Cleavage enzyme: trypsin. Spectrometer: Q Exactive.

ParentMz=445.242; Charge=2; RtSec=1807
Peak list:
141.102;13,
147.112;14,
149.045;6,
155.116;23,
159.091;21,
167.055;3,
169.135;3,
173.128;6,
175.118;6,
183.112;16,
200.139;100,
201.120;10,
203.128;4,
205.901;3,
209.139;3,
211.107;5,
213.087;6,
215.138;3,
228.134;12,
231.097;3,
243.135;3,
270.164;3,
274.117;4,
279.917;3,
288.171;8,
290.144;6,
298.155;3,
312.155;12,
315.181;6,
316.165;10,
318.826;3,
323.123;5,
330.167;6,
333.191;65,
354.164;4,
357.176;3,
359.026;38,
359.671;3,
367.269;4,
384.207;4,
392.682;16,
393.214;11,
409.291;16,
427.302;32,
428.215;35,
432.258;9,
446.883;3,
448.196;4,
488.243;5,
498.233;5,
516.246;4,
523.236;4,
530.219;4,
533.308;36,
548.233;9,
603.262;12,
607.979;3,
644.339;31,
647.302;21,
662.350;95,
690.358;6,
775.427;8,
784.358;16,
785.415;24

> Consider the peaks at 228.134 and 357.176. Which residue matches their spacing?
The step is 129.042; glutamate (E) has residue mass 129.043 and matches it.

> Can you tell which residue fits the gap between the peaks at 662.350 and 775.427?
The gap is 113.077, which matches leucine or isoleucine (L/I), residue mass 113.084.

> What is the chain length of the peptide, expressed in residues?
The peptide is 7 residues long.

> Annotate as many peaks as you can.
147.112 y1 +K | 333.191 y2 +W | 432.258 y3 +V | 533.308 y4 +T | 662.350 y5 +E | 775.427 y6 +I | 228.134 b2 +NI | 357.176 b3 +E | 315.181 y2-H2O | 316.165 y2-NH3 | 644.339 y5-H2O | 211.107 b2-NH3 | 200.139 a2 | 213.087 int(ET-H2O) | 215.138 int(IE-CO) | 231.097 int(ET) | 243.135 int(IE) | 312.155 int(ETV-H2O) | 330.167 int(ETV) | 516.246 int(ETVW) | 159.091 imm W

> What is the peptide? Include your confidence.
NIETVWK
P(correct): 0.99